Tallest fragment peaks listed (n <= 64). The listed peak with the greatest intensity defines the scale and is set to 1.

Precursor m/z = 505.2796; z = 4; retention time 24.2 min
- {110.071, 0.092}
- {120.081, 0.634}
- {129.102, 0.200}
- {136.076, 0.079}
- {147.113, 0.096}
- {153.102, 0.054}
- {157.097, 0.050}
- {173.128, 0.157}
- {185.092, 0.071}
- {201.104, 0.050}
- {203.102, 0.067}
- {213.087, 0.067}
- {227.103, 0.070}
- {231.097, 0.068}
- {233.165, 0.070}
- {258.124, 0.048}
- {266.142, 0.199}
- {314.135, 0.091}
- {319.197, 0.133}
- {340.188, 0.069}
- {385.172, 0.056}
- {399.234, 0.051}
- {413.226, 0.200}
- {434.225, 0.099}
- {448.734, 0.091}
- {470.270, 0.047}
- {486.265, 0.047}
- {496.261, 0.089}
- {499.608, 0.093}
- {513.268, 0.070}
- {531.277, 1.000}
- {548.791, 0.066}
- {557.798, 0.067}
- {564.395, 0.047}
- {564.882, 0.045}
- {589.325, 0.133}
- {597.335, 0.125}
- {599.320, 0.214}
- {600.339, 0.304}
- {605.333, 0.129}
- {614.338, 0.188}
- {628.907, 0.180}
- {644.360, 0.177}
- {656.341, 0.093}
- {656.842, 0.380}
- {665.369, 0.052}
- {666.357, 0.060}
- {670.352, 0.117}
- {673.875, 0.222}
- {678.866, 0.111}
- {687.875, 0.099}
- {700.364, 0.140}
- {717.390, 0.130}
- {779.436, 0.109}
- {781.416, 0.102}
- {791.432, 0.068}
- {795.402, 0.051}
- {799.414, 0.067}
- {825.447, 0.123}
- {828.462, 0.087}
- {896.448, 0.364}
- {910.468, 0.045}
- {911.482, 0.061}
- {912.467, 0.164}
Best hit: RIEAETKTAGGLFLPDTAK
Match confidence: 0.99
Also possible: nothing close
Chemical formula: C89H148N24O29
Error: +2.4 ppm
Matched intensity: 53%
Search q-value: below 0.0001
Protein: Co-chaperonin GroES (groES, B2UKV7)
Residues the ladder does not order: R1-E3, T8-G11, T17-A18
Explained peaks:
- {110.071, 0.092} unassigned
- {120.081, 0.634} immonium F
- {129.102, 0.200} y_1-H2O
- {136.076, 0.079} unassigned
- {147.113, 0.096} y_1
- {153.102, 0.054} unassigned
- {157.097, 0.050} unassigned
- {173.128, 0.157} unassigned
- {185.092, 0.071} PD-CO internal
- {201.104, 0.050} unassigned
- {203.102, 0.067} ET-CO internal
- {213.087, 0.067} PD internal
- {227.103, 0.070} unassigned
- {231.097, 0.068} ET internal
- {233.165, 0.070} unassigned
- {258.124, 0.048} unassigned
- {266.142, 0.199} y_5^2+
- {314.135, 0.091} PDT internal
- {319.197, 0.133} y_3
- {340.188, 0.069} unassigned
- {385.172, 0.056} PDTA internal
- {399.234, 0.051} b_3
- {413.226, 0.200} unassigned
- {434.225, 0.099} y_4
- {448.734, 0.091} unassigned
- {470.270, 0.047} b_4
- {486.265, 0.047} unassigned
- {496.261, 0.089} unassigned
- {499.608, 0.093} unassigned
- {513.268, 0.070} y_5-H2O
- {531.277, 1.000} y_5
- {548.791, 0.066} b_11-H2O^2+
- {557.798, 0.067} b_11^2+
- {564.395, 0.047} unassigned
- {564.882, 0.045} unassigned
- {589.325, 0.133} unassigned
- {597.335, 0.125} unassigned
- {599.320, 0.214} b_5
- {600.339, 0.304} unassigned
- {605.333, 0.129} b_12-H2O^2+
- {614.338, 0.188} b_12^2+
- {628.907, 0.180} unassigned
- {644.360, 0.177} y_6
- {656.341, 0.093} unassigned
- {656.842, 0.380} unassigned
- {665.369, 0.052} unassigned
- {666.357, 0.060} unassigned
- {670.352, 0.117} unassigned
- {673.875, 0.222} unassigned
- {678.866, 0.111} b_13-H2O^2+
- {687.875, 0.099} b_13^2+
- {700.364, 0.140} b_6
- {717.390, 0.130} unassigned
- {779.436, 0.109} unassigned
- {781.416, 0.102} unassigned
- {791.432, 0.068} y_7
- {795.402, 0.051} unassigned
- {799.414, 0.067} unassigned
- {825.447, 0.123} unassigned
- {828.462, 0.087} b_7
- {896.448, 0.364} unassigned
- {910.468, 0.045} unassigned
- {911.482, 0.061} b_8-H2O
- {912.467, 0.164} b_8-NH3

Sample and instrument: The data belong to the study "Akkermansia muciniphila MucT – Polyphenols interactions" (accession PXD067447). This one is from Akkermansia muciniphila ATCC BAA-835. Experimental condition: strain: MucT (ATCC BAA-835); material: cells; medium: basal medium; treatment: vehicle control; time: 12 h. Protein digestion was performed with trypsin. Instrument: Orbitrap Exploris 480 (fragmentation by HCD).